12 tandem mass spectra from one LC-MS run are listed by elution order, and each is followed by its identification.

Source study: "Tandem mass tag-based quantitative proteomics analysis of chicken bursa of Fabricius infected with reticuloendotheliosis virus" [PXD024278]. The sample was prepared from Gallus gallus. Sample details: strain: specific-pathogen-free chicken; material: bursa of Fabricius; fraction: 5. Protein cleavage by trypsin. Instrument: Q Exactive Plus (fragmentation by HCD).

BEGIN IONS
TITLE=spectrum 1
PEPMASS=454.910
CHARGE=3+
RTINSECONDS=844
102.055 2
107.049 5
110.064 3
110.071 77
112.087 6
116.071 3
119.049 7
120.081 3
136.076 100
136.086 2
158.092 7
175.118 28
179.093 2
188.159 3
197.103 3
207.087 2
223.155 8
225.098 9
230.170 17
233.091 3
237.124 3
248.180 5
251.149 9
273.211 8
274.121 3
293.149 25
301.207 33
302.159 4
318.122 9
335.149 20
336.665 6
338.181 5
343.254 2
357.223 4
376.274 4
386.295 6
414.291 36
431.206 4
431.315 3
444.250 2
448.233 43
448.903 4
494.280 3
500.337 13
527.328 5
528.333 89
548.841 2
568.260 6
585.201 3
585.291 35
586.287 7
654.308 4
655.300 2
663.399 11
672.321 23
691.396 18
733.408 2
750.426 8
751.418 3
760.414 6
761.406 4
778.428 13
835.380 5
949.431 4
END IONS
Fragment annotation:
175.118: y1 +R
335.149: y2 +C[Carbamidomethyl]
448.233: y3 +L
585.291: y4 +H
293.149: y4++
672.321: y5 +S
336.665: y5++
835.380: y6 +Y
949.431: y7 +N
301.207: b1 +[TMT6plex]-A
414.291: b2 +L
528.333: b3 +N
691.396: b4 +Y
778.428: b5 +S
158.092: y1-NH3
318.122: y2-NH3
431.206: y3-NH3
568.260: y4-NH3
654.308: y5-H2O
655.300: y5-NH3
760.414: b5-H2O
761.406: b5-NH3
586.287: b8-NH3++
273.211: a1
386.295: a2
500.337: a3
663.399: a4
448.903: precursor-H2O+++
197.103: int. SH-CO
207.087: int. SH-H2O
223.155: int. HL-CO
225.098: int. SH
251.149: int. HL
274.121: int. LC[Carbamidomethyl]
338.181: int. SHL
110.071: immonium H
112.087: immonium R-NH3
136.076: immonium Y
230.170: cleaved tag
Putative peptide: [TMT6plex]-ALNYSHLC[Carbamidomethyl]R
Probability: 99%
Runners-up: nothing close
PTMs: a TMT 6/10/11-plex tag on the N-terminus and carbamidomethylation on C8 | Theoretical neutral mass: 1361.7077 Da | Share of listed intensity explained: 89% | Bond coverage: 8 of 8 | Organism: Gallus gallus

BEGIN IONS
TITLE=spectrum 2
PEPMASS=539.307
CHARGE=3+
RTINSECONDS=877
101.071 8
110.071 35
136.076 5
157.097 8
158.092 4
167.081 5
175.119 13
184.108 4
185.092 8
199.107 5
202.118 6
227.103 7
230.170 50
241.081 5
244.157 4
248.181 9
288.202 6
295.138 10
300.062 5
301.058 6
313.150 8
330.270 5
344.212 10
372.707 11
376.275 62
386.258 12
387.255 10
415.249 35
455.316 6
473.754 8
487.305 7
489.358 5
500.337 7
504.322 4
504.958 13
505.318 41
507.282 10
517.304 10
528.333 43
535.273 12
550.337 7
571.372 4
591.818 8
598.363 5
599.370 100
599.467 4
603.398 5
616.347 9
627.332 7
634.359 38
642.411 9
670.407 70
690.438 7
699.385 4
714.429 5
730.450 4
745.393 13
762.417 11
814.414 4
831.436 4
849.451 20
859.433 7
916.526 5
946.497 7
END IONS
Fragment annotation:
376.275: y1 +K[TMT6plex]
505.318: y2 +E
634.359: y3 +E
762.417: y4 +Q
849.451: y5 +S
946.497: y6 +P
473.754: y6++
344.212: b1 +[TMT6plex]-N
415.249: b2 +A
528.333: b3 +I
599.370: b4 +A
670.407: b5 +A
487.305: y2-H2O
244.157: y2-H2O++
616.347: y3-H2O
745.393: y4-NH3
372.707: y4-H2O++
831.436: y5-H2O
387.255: a2
500.337: a3
571.372: a4
642.411: a5
157.097: int. PS-CO
167.081: int. PS-H2O
185.092: int. PS
295.138: int. PSQ-H2O
313.150: int. PSQ
101.071: immonium Q
230.170: cleaved tag
Putative peptide: [TMT6plex]-NAIAAPSQEEK[TMT6plex]
Probability: 99%
Runners-up: nothing close
PTMs: a TMT 6/10/11-plex tag on the N-terminus and a TMT 6/10/11-plex tag on K11 | Theoretical neutral mass: 1614.8983 Da | Share of listed intensity explained: 71% | Bond coverage: 10 of 10 | Organism: Gallus gallus

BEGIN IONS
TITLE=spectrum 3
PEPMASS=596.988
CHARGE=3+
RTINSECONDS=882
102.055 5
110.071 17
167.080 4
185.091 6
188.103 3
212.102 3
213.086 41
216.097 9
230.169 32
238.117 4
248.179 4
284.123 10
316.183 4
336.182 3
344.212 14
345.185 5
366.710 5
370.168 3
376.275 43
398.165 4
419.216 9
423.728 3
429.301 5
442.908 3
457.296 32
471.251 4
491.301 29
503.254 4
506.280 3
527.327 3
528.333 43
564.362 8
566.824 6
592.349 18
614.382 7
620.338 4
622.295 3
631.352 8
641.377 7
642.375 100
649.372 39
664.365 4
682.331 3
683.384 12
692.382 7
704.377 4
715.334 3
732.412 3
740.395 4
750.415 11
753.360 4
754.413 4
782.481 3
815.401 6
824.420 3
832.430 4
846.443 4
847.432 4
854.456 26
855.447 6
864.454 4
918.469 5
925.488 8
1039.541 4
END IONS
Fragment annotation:
376.275: y1 +K[TMT6plex]
491.301: y2 +D
592.349: y3 +T
649.372: y4 +G
750.415: y5 +T
864.454: y6 +N
344.212: b1 +[TMT6plex]-N
457.296: b2 +L
528.333: b3 +A
642.375: b4 +N
854.456: b6 +PD
925.488: b7 +A
1039.541: b8 +N
631.352: y4-H2O
316.183: y4-H2O++
732.412: y5-H2O
366.710: y5-H2O++
846.443: y6-H2O
847.432: y6-NH3
423.728: y6-H2O++
918.469: y7-NH3
429.301: a2
614.382: a4
185.091: int. PD-CO
188.103: int. NT-CO
212.102: int. NP
213.086: int. PD
216.097: int. NT
284.123: int. PDA
398.165: int. ANPD
230.169: cleaved tag
Putative peptide: [TMT6plex]-NLANPDANTGTDK[TMT6plex]
Probability: 99%
Runners-up: nothing close
PTMs: a TMT 6/10/11-plex tag on the N-terminus and a TMT 6/10/11-plex tag on K13 | Theoretical neutral mass: 1787.9419 Da | Share of listed intensity explained: 76% | Bond coverage: 11 of 12

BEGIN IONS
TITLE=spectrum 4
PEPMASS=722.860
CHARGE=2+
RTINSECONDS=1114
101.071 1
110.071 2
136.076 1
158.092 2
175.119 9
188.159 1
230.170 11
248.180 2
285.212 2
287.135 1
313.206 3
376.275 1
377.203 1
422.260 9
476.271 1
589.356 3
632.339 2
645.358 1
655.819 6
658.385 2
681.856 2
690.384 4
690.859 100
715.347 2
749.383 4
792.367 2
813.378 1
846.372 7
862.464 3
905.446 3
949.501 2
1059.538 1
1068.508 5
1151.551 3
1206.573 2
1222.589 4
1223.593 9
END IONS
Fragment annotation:
175.119: y1 +R
632.339: y5
792.367: y6 +C[Carbamidomethyl]
905.446: y7 +L
1068.508: y8 +Y
377.203: b1 +[TMT6plex]-M[Oxidation]
813.378: b4 +YLC[Carbamidomethyl]
158.092: y1-NH3
287.135: y2-NH3
476.271: b2-CH4SO
589.356: b3-CH4SO
749.383: b4-CH4SO
862.464: b5-CH4SO
949.501: b6-CH4SO
690.859: precursor-CH4SO++
101.071: immonium Q
136.076: immonium Y
230.170: cleaved tag
Putative peptide: [TMT6plex]-M[Oxidation]YLC[Carbamidomethyl]LSQER
Probability: 90%
Runners-up: nothing close
PTMs: a TMT 6/10/11-plex tag on the N-terminus, oxidation on M1 and carbamidomethylation on C4 | Theoretical neutral mass: 1443.7053 Da | Share of listed intensity explained: 70% | Bond coverage: 5 of 8 | Organism: Gallus gallus

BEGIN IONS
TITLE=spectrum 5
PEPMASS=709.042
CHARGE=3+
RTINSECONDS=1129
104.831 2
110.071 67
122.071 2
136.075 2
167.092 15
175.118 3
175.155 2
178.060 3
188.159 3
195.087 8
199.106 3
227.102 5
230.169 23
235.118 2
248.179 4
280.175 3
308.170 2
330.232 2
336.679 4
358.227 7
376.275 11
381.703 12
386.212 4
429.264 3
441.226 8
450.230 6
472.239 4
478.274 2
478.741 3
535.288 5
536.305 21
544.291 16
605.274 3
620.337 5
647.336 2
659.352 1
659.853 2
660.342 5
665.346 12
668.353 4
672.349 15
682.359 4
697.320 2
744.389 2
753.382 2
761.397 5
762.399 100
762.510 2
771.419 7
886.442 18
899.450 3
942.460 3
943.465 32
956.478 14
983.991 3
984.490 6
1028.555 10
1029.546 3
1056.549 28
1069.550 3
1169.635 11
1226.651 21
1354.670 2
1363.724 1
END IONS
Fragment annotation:
376.275: y1 +K[TMT6plex]
536.305: y2 +C[Carbamidomethyl]
665.346: y3 +E
762.399: y4 +P
381.703: y4++
899.450: y5 +H
450.230: y5++
956.478: y6 +G
478.741: y6++
535.288: y7++ +I
620.337: y9++ +GL
358.227: b1 +[TMT6plex]-Q
429.264: b2 +A
544.291: b3 +D
672.349: b4 +Q
771.419: b5 +V
886.442: b6 +D
943.465: b7 +G
1056.549: b8 +L
1169.635: b9 +I
1226.651: b10 +G
682.359: b11++ +H
647.336: y3-H2O
744.389: y4-H2O
441.226: y5-H2O++
330.232: a1
1028.555: a8
167.092: int. GH-CO
195.087: int. GH
199.106: int. PE-CO
227.102: int. PE
235.118: int. HP
308.170: int. IGH
110.071: immonium H
230.169: cleaved tag
Putative peptide: [TMT6plex]-QADQVDGLIGHPEC[Carbamidomethyl]K[TMT6plex]
Probability: 99%
Runners-up: nothing close
PTMs: a TMT 6/10/11-plex tag on the N-terminus, carbamidomethylation on C14 and a TMT 6/10/11-plex tag on K15 | Theoretical neutral mass: 2124.1039 Da | Share of listed intensity explained: 86% | Bond coverage: 14 of 14 | Organism: Gallus gallus

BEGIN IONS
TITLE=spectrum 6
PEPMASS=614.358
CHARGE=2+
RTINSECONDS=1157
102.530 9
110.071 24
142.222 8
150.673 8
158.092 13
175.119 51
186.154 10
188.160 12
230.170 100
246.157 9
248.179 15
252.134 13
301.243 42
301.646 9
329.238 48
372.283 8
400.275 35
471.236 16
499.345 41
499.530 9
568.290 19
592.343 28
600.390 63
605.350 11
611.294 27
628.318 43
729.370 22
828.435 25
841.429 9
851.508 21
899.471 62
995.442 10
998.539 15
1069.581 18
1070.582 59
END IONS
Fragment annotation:
175.119: y1 +R
246.157: y2 +A
628.318: y6
729.370: y7 +T
828.435: y8 +V
899.471: y9 +A
329.238: b1 +[TMT6plex]-V
400.275: b2 +A
499.345: b3 +V
600.390: b4 +T
851.508: b7 +PPG
158.092: y1-NH3
611.294: y6-NH3
301.243: a1
372.283: a2
605.350: precursor-H2O++
252.134: int. PPG
230.170: cleaved tag
Putative peptide: [TMT6plex]-VAVTPPGMAR
Probability: 99%
Runners-up: nothing close
PTMs: a TMT 6/10/11-plex tag on the N-terminus | Theoretical neutral mass: 1226.7008 Da | Share of listed intensity explained: 69% | Bond coverage: 7 of 9 | Organism: Gallus gallus

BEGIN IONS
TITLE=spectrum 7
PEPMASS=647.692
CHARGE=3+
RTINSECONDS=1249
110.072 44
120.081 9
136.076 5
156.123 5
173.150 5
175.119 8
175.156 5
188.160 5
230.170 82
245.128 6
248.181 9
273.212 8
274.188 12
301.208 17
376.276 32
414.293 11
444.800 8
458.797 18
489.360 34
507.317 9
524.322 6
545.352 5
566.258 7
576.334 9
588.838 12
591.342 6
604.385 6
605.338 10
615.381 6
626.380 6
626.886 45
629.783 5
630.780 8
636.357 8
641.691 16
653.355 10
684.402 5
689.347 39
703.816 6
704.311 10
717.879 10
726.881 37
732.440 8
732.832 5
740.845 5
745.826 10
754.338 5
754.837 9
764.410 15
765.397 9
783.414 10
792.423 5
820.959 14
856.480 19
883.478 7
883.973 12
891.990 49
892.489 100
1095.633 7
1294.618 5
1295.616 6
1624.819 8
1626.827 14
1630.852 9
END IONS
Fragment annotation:
376.276: y1 +K[TMT6plex]
507.317: y2 +M
636.357: y3 +E
765.397: y4 +E
458.797: b4++
524.322: b5++ +M
588.838: b6++ +E
653.355: b7++ +E
717.879: b8++ +E
641.691: precursor-H2O+++
230.170: cleaved tag
Putative peptide: [TMT6plex]-K[TMT6plex]LSEMEEEMK[TMT6plex]
Probability: 90%
Runners-up: nothing close
PTMs: a TMT 6/10/11-plex tag on the N-terminus, a TMT 6/10/11-plex tag on K1 and a TMT 6/10/11-plex tag on K10 | Theoretical neutral mass: 1940.0567 Da | Share of listed intensity explained: 23% | Bond coverage: 6 of 9

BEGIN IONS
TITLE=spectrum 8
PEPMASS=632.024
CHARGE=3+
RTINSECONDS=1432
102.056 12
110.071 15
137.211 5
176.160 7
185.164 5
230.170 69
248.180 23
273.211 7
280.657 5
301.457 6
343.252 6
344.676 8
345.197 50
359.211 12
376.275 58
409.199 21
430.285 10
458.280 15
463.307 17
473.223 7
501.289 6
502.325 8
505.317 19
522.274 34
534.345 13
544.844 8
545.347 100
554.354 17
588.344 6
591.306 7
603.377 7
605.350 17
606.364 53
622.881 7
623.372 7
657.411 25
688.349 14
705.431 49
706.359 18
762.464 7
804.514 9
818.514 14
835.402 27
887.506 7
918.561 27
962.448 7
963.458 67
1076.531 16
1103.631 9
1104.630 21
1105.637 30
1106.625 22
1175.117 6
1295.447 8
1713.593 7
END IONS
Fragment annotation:
376.275: y1 +K[TMT6plex]
505.317: y2 +E
606.364: y3 +T
705.431: y4 +V
818.514: y5 +I
359.211: b1 +[TMT6plex]-E
522.274: b2 +Y
706.359: b4 +PS
835.402: b5 +E
963.458: b6 +Q
1076.531: b7 +I
688.349: b4-H2O
102.056: immonium E
230.170: cleaved tag
Putative peptide: [TMT6plex]-EYPSEQIIVTEK[TMT6plex]
Probability: 99%
Runners-up: nothing close
PTMs: a TMT 6/10/11-plex tag on the N-terminus and a TMT 6/10/11-plex tag on K12 | Theoretical neutral mass: 1893.0501 Da | Share of listed intensity explained: 44% | Bond coverage: 10 of 11 | Organism: Gallus gallus

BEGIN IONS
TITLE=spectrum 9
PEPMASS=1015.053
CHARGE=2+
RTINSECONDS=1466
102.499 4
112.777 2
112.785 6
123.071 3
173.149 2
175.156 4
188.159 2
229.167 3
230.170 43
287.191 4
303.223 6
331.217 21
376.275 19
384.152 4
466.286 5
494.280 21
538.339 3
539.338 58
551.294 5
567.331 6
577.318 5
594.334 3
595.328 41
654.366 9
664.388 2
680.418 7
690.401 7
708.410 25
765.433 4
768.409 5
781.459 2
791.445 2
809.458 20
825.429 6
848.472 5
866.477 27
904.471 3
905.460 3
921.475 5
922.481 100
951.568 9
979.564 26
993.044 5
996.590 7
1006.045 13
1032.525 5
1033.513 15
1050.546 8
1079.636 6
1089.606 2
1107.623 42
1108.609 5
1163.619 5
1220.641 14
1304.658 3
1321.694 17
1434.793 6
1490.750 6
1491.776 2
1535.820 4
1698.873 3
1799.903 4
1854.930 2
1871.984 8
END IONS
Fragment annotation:
376.275: y1 +K[TMT6plex]
539.338: y2 +Y
654.366: y3 +D
768.409: y4 +N
825.429: y5 +G
922.481: y6 +P
1050.546: y7 +Q
1163.619: y8 +L
1220.641: y9 +G
1321.694: y10 +T
1535.820: y12 +TI
1698.873: y13 +Y
331.217: b1 +[TMT6plex]-T
494.280: b2 +Y
595.328: b3 +T
708.410: b4 +I
809.458: b5 +T
866.477: b6 +G
979.564: b7 +L
1107.623: b8 +Q
1490.750: b12
904.471: y6-H2O
905.460: y6-NH3
1032.525: y7-H2O
1033.513: y7-NH3
1304.658: y10-NH3
577.318: b3-H2O
690.401: b4-H2O
791.445: b5-H2O
848.472: b6-H2O
1089.606: b8-H2O
303.223: a1
466.286: a2
567.331: a3
680.418: a4
781.459: a5
951.568: a7
1006.045: precursor-H2O++
384.152: int. PGND
230.170: cleaved tag
Putative peptide: [TMT6plex]-TYTITGLQPGNDYK[TMT6plex]
Probability: 99%
Runners-up: nothing close
PTMs: a TMT 6/10/11-plex tag on the N-terminus and a TMT 6/10/11-plex tag on K14 | Theoretical neutral mass: 2028.0934 Da | Share of listed intensity explained: 86% | Bond coverage: 13 of 13 | Organism: Gallus gallus

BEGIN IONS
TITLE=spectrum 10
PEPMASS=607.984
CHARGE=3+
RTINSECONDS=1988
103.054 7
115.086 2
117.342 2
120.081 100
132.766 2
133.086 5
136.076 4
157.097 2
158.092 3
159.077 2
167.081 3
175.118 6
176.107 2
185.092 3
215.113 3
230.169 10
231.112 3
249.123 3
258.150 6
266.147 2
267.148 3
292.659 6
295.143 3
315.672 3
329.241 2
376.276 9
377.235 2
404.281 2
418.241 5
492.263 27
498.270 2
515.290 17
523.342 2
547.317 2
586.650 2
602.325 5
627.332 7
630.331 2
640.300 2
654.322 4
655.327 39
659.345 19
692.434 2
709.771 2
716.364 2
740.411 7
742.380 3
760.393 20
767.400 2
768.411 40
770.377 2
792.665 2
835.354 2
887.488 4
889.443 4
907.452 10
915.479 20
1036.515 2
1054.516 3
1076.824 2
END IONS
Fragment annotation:
175.118: y1 +R
418.241: y4 +SVG
515.290: y5 +P
258.150: y5++
602.325: y6 +S
659.345: y7 +G
760.393: y8 +T
907.452: y9 +F
377.235: b1 +[TMT6plex]-F
492.263: b2 +D
655.327: b3 +Y
768.411: b4 +I
915.479: b5 +F
158.092: y1-NH3
215.113: y2-NH3
498.270: y5-NH3
292.659: y6-H2O++
742.380: y8-H2O
889.443: y9-H2O
1036.515: y10-H2O
627.332: a3
740.411: a4
887.488: a5
157.097: int. VG
159.077: int. TG
167.081: int. SP-H2O
185.092: int. SP
231.112: int. FT-H2O
249.123: int. FT
267.148: int. FF-CO
295.143: int. FF
120.081: immonium F
136.076: immonium Y
230.169: cleaved tag
Putative peptide: [TMT6plex]-FDYIFFTGSPSVGR
Probability: 99%
Runners-up: nothing close
PTMs: a TMT 6/10/11-plex tag on the N-terminus | Theoretical neutral mass: 1820.9300 Da | Share of listed intensity explained: 85% | Bond coverage: 11 of 13

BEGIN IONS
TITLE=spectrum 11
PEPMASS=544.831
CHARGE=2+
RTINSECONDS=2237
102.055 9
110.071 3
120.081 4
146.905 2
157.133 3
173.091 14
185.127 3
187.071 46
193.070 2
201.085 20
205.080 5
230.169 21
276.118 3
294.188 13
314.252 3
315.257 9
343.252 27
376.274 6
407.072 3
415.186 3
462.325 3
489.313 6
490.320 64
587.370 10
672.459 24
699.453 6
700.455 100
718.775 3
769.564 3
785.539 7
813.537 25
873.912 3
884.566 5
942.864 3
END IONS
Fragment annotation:
205.080: y2 +EG
276.118: y3 +A
343.252: b1 +[TMT6plex]-I
490.320: b2 +F
587.370: b3 +P
700.455: b4 +L
813.537: b5 +L
884.566: b6 +A
187.071: y2-H2O
315.257: a1
462.325: a2
672.459: a4
785.539: a5
157.133: int. LA-CO
173.091: int. AE-CO
185.127: int. LA
201.085: int. AE
102.055: immonium E
120.081: immonium F
230.169: cleaved tag
Putative peptide: [TMT6plex]-IFPLLAEG
Probability: 99%
Runners-up: nothing close
PTMs: a TMT 6/10/11-plex tag on the N-terminus | Theoretical neutral mass: 1087.6480 Da | Share of listed intensity explained: 87% | Bond coverage: 6 of 7

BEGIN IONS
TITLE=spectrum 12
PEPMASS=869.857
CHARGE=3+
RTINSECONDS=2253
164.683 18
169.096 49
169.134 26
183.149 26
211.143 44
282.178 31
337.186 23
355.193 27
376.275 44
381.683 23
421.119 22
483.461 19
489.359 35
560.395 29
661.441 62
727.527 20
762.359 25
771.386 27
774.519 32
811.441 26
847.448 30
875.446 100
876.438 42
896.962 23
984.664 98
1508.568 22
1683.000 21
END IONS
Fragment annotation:
376.275: y1 +K[TMT6plex]
489.359: y2 +L
560.395: y3 +A
661.441: y4 +T
774.519: y5 +I
984.664: y7 +PI
762.359: b5
875.446: b6 +L
847.448: a6
169.096: int. PA
183.149: int. LP-CO
211.143: int. LP
282.178: int. PAI
355.193: int. PVGT
Putative peptide: [TMT6plex]-AQEM[Oxidation]GLPVGTPAILPIITALK[TMT6plex]
Probability: 90%
Runners-up: nothing close
PTMs: a TMT 6/10/11-plex tag on the N-terminus, oxidation on M4 and a TMT 6/10/11-plex tag on K21 | Theoretical neutral mass: 2606.5487 Da | Share of listed intensity explained: 67% | Bond coverage: 8 of 20 | Organism: Gallus gallus